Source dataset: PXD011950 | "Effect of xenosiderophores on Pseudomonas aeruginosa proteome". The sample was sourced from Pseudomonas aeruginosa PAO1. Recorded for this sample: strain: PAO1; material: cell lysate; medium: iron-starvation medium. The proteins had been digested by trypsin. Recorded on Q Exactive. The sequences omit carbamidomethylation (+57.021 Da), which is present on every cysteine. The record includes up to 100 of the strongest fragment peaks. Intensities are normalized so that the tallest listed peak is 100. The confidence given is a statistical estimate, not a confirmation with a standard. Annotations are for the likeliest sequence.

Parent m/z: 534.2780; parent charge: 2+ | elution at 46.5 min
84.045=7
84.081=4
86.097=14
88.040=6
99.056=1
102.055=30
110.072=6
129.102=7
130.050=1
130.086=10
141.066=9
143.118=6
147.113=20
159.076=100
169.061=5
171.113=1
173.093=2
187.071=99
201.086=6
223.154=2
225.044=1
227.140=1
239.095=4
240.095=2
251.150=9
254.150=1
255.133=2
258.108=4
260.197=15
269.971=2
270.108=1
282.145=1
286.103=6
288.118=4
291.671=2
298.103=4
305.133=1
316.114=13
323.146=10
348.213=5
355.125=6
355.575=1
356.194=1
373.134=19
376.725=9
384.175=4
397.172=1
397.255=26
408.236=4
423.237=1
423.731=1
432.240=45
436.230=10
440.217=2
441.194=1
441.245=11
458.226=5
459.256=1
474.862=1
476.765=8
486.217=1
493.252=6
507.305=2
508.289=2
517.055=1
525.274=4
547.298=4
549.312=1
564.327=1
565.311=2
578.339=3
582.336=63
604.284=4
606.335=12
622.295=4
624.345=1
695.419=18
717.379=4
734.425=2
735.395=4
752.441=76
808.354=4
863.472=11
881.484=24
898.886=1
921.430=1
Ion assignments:
| m/z | ion |
|---|---|
| 147.113 | y1 +K |
| 260.197 | y2 +L |
| 397.255 | y3 +H |
| 582.336 | y5 +GQ |
| 291.671 | y5²⁺ |
| 695.419 | y6 +L |
| 348.213 | y6²⁺ |
| 752.441 | y7 +G |
| 376.725 | y7²⁺ |
| 881.484 | y8 +E |
| 441.245 | y8²⁺ |
| 476.765 | y9²⁺ +A |
| 187.071 | b2 +DA |
| 316.114 | b3 +E |
| 373.134 | b4 +G |
| 486.217 | b5 +L |
| 808.354 | b8 +GQH |
| 129.102 | y1-H2O |
| 130.086 | y1-NH3 |
| 507.305 | y4-H2O |
| 508.289 | y4-NH3 |
| 565.311 | y5-NH3 |
| 863.472 | y8-H2O |
| 432.240 | y8-H2O²⁺ |
| 169.061 | b2-H2O |
| 298.103 | b3-H2O |
| 355.125 | b4-H2O |
| 88.040 | a1 |
| 159.076 | a2 |
| 288.118 | a3 |
| 458.226 | a5 |
| 525.274 | parent-H2O²⁺ |
| 143.118 | GL-CO internal |
| 171.113 | GL internal |
| 173.093 | AE-CO internal |
| 201.086 | AE internal |
| 223.154 | HL-CO internal |
| 251.150 | HL internal |
| 258.108 | AEG internal |
| 323.146 | GQH internal |
| 356.194 | GLGQ internal |
| 436.230 | LGQH internal |
| 84.045 | E-H2O immonium |
| 84.081 | K-NH3 immonium |
| 86.097 | L/I immonium |
| 102.055 | E immonium |
| 110.072 | H immonium |
Putative peptide: DAEGLGQHLK
Estimated confidence: very high, 99%
Molecular formula: C45H74N14O16
Mass error: +0.7 ppm
Backbone bonds with an ion: 8 of 9
From protein: Glyceraldehyde-3-phosphate dehydrogenase-like protein (gap2, Q02PG5)
Order not fixed by the main ion series: G6-Q7